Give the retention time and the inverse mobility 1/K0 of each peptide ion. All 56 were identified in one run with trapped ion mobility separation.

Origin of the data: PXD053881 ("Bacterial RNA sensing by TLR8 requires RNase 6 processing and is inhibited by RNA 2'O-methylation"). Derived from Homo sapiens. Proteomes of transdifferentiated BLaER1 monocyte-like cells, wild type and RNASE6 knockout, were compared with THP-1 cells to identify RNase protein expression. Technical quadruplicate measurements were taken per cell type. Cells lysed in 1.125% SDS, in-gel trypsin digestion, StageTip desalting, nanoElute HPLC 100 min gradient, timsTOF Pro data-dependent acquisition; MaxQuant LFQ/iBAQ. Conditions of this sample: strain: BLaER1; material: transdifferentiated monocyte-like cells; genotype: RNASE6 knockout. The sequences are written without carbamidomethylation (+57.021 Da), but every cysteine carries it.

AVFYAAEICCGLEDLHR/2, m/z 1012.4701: 76.9 min, 1/K0 1.244
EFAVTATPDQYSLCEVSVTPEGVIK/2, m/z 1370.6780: 81.8 min, 1/K0 1.361
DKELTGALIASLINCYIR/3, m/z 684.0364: 93.3 min, 1/K0 0.912
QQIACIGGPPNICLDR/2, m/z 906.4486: 64.7 min, 1/K0 1.097
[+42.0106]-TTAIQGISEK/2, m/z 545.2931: 27.0 min, 1/K0 0.874
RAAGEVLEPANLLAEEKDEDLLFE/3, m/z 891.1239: 84.1 min, 1/K0 0.976
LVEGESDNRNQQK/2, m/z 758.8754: 2.7 min, 1/K0 1.034
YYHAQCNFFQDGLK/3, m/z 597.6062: 50.9 min, 1/K0 0.833
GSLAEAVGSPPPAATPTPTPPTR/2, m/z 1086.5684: 53.9 min, 1/K0 1.181
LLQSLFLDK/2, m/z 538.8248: 69.4 min, 1/K0 0.885
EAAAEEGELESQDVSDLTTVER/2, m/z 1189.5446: 62.3 min, 1/K0 1.229
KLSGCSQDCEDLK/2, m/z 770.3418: 8.7 min, 1/K0 1.005
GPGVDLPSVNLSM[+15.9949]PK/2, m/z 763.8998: 64.0 min, 1/K0 1.023
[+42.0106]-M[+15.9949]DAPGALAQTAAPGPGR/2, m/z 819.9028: 48.9 min, 1/K0 1.149
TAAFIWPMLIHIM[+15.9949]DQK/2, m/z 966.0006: 87.0 min, 1/K0 1.224
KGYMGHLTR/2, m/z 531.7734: 7.3 min, 1/K0 0.853
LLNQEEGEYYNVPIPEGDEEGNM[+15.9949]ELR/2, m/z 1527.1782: 71.4 min, 1/K0 1.403
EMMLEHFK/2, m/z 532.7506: 34.5 min, 1/K0 0.857
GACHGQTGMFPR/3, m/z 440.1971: 13.4 min, 1/K0 0.728
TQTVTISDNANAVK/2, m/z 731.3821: 25.2 min, 1/K0 1.002
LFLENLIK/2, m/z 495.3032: 77.6 min, 1/K0 0.855
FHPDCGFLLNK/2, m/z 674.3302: 47.8 min, 1/K0 0.974
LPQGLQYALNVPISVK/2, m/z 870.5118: 81.3 min, 1/K0 1.101
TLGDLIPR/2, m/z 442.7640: 32.0 min, 1/K0 0.779
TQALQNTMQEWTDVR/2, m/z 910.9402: 67.1 min, 1/K0 1.127
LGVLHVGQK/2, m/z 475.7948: 18.9 min, 1/K0 0.845
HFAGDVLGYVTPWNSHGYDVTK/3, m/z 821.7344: 73.8 min, 1/K0 0.955
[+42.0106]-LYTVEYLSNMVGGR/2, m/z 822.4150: 88.0 min, 1/K0 1.064
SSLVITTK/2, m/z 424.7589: 19.8 min, 1/K0 0.767
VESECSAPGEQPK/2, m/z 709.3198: 8.0 min, 1/K0 0.953
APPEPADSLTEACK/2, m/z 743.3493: 31.5 min, 1/K0 0.992
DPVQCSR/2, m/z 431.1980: 3.8 min, 1/K0 0.761
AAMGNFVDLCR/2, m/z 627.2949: 56.0 min, 1/K0 0.944
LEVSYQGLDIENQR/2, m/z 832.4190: 62.7 min, 1/K0 1.051
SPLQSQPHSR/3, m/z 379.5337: 4.4 min, 1/K0 0.715
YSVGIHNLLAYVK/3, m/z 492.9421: 72.5 min, 1/K0 0.799
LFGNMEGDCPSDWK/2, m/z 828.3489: 62.3 min, 1/K0 1.036
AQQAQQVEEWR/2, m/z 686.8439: 24.1 min, 1/K0 0.948
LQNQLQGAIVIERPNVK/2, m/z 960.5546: 52.1 min, 1/K0 1.143
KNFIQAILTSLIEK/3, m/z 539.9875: 95.2 min, 1/K0 0.833
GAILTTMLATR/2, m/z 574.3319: 64.8 min, 1/K0 0.916
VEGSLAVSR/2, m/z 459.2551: 18.9 min, 1/K0 0.802
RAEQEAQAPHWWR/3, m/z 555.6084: 27.5 min, 1/K0 0.850
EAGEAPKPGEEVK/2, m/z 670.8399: 7.8 min, 1/K0 0.968
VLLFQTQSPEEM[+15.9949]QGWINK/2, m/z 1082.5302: 73.5 min, 1/K0 1.213
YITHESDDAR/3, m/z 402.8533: 6.0 min, 1/K0 0.746
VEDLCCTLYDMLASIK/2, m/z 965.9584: 94.7 min, 1/K0 1.154
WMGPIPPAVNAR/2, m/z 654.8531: 59.6 min, 1/K0 0.940
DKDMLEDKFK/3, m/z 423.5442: 22.9 min, 1/K0 0.740
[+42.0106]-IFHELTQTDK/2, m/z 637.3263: 59.5 min, 1/K0 0.925
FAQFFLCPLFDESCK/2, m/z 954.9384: 88.9 min, 1/K0 1.134
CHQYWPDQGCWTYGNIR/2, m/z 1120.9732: 63.7 min, 1/K0 1.198
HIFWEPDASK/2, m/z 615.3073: 40.3 min, 1/K0 0.934
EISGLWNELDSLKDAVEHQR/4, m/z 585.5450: 85.9 min, 1/K0 0.862
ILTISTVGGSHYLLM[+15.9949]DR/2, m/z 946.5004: 66.3 min, 1/K0 1.256
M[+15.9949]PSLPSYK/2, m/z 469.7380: 27.5 min, 1/K0 0.806